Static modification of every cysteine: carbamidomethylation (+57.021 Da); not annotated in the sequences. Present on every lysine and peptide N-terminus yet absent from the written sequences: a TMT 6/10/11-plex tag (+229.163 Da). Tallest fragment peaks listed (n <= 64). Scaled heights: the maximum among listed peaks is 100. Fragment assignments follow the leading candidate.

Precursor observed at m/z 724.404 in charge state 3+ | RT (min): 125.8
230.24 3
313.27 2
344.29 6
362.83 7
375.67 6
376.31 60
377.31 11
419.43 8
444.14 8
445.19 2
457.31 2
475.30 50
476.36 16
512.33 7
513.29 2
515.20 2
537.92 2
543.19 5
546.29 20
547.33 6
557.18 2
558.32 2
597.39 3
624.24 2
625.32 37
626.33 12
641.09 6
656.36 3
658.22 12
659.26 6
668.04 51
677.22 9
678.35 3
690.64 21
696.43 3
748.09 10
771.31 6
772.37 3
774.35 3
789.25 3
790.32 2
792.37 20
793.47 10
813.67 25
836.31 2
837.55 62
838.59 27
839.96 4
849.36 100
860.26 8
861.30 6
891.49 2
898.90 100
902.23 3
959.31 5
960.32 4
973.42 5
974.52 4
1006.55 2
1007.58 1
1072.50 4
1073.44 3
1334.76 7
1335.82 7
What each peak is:
| m/z | ion |
|---|---|
| 344.29 | b1 |
| 376.31 | y1 |
| 377.31 | y1 13C |
| 419.43 | b6^2 |
| 457.31 | y2-18 |
| 475.30 | y2 |
| 476.36 | y2 13C |
| 512.33 | b3 |
| 513.29 | b3 13C |
| 546.29 | y3 |
| 547.33 | y3 13C |
| 597.39 | a4 |
| 625.32 | b4 |
| 626.33 | b4 13C |
| 668.04 | y10^2 |
| 677.22 | y4 |
| 678.35 | y4 13C |
| 690.64 | b11^2 |
| 696.43 | a5 |
| 748.09 | b12^2 |
| 792.37 | y5 |
| 793.47 | y5 13C |
| 813.67 | b13^2 |
| 837.55 | b6 |
| 838.59 | b6 13C |
| 839.96 | b14-18^2 |
| 849.36 | b14^2 |
| 891.49 | y6 |
| 898.90 | b15^2 |
| 1006.55 | y7 |
| 1007.58 | y7 13C |
| 1334.76 | y10 |
| 1335.82 | y10 13C |
Peptide call: NPAIVLPCADVDMAVK - confident
Modifications: only the fixed ones; Molecular formula: C90[13C]8H165N21[15N]2O27S2; Monoisotopic mass: 2170.1896 Da; Share of listed intensity explained: 84%; Measured neutral mass: 2170.190 Da; Residues whose order the peaks leave open: P2-A3, V5-L6, P7-A9

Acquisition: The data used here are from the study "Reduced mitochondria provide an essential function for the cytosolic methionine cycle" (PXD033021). The sample was sourced from Paratrimastix pyriformis. Experimental condition: material: cells; tmt channels: differential centrifugation subcellular fractions (LOPIT). Digest: trypsin. The peptide ions were fragmented by CID; the mass spectrometer was Orbitrap Fusion. Low-resolution MS/MS; allow 0.5 m/z on fragment masses.